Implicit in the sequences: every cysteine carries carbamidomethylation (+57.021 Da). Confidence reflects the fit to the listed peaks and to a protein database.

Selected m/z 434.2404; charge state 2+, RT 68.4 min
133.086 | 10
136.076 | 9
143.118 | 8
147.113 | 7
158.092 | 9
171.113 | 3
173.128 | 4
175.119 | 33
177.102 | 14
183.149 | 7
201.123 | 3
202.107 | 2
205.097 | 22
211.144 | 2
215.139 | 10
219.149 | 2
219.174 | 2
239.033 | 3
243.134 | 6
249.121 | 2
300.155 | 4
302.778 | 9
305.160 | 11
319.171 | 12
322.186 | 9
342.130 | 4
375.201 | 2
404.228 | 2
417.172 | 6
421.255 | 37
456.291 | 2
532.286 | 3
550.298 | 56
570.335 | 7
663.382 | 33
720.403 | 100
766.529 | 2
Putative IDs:
* FGLEVFR 99%
Calculated mass: 866.4650 Da; Residues the ladder does not order: none
What each peak is:
- y1, 175.119
- y2, 322.186
- y3, 421.255
- y4, 550.298
- y5, 663.382
- y6, 720.403
- b2, 205.097
- y1-NH3, 158.092
- y2-NH3, 305.160
- y3-NH3, 404.228
- y4-H2O, 532.286
- a2, 177.102
- internal GL-CO, 143.118
- internal GL, 171.113
- internal LE-CO, 215.139
- internal LE, 243.134
- internal GLE, 300.155

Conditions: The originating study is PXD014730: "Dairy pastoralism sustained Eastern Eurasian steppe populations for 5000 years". Conditions of this sample: organism: Homo sapiens (ancient); material: dental calculus; extract: demineralized, SP3 protein extraction. Digestion enzyme: trypsin. Data acquired on Q Exactive.